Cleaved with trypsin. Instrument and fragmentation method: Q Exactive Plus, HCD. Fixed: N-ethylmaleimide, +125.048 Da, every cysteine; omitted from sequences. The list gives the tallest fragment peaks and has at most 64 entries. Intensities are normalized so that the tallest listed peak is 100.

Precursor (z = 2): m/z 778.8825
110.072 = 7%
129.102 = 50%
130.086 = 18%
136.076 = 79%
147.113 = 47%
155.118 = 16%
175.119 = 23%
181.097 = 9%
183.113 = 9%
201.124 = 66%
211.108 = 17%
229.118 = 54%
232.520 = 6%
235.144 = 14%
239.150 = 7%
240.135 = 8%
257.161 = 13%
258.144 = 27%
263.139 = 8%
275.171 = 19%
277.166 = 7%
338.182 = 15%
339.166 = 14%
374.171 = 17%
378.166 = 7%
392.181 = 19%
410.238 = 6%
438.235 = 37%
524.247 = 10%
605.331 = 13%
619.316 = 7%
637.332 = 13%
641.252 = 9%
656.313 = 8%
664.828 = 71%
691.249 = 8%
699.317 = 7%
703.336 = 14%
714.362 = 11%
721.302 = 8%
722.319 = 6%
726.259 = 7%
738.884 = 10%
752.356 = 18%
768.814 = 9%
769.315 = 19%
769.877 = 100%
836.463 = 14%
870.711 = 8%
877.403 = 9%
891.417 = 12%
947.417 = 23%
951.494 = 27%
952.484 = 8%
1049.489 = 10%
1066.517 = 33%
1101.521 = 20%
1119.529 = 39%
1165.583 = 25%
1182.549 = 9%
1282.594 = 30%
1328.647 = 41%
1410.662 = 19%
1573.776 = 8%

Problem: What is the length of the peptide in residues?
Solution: Length: 12 residues.

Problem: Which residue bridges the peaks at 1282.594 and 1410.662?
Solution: Spacing 128.068 -> glutamine (Q), residue mass 128.059.

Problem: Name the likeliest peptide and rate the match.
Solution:
  EVYVDDRLEYQK - very strong, 99%

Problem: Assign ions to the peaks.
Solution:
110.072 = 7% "?"
129.102 = 50% "y1-18"
130.086 = 18% "y1-17"
136.076 = 79% "Imm-Y"
147.113 = 47% "y1"
155.118 = 16% "?"
175.119 = 23% "?"
181.097 = 9% "?"
183.113 = 9% "?"
201.124 = 66% "a2"
211.108 = 17% "b2-18"
229.118 = 54% "b2"
232.520 = 6% "?"
235.144 = 14% "int(VY-28)"
239.150 = 7% "?"
240.135 = 8% "?"
257.161 = 13% "y2-18"
258.144 = 27% "y2-17"
263.139 = 8% "int(VY)"
275.171 = 19% "y2"
277.166 = 7% "?"
338.182 = 15% "?"
339.166 = 14% "?"
374.171 = 17% "b3-18"
378.166 = 7% "int(YVD)"
392.181 = 19% "b3"
410.238 = 6% "?"
438.235 = 37% "y3"
524.247 = 10% "?"
605.331 = 13% "?"
619.316 = 7% "?"
637.332 = 13% "?"
641.252 = 9% "?"
656.313 = 8% "y10-17^2"
664.828 = 71% "y10^2"
691.249 = 8% "?"
699.317 = 7% "?"
703.336 = 14% "?"
714.362 = 11% "y11^2"
721.302 = 8% "b6"
722.319 = 6% "?"
726.259 = 7% "?"
738.884 = 10% "?"
752.356 = 18% "?"
768.814 = 9% "?"
769.315 = 19% "?"
769.877 = 100% "parent-18^2"
836.463 = 14% "y6"
870.711 = 8% "?"
877.403 = 9% "b7"
891.417 = 12% "?"
947.417 = 23% "?"
951.494 = 27% "y7"
952.484 = 8% "?"
1049.489 = 10% "y8-17"
1066.517 = 33% "y8"
1101.521 = 20% "b9-18"
1119.529 = 39% "b9"
1165.583 = 25% "y9"
1182.549 = 9% "?"
1282.594 = 30% "b10"
1328.647 = 41% "y10"
1410.662 = 19% "b11"
1573.776 = 8% "?"

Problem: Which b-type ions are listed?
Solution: b2, b3, b6, b7, b9, b10 and b11.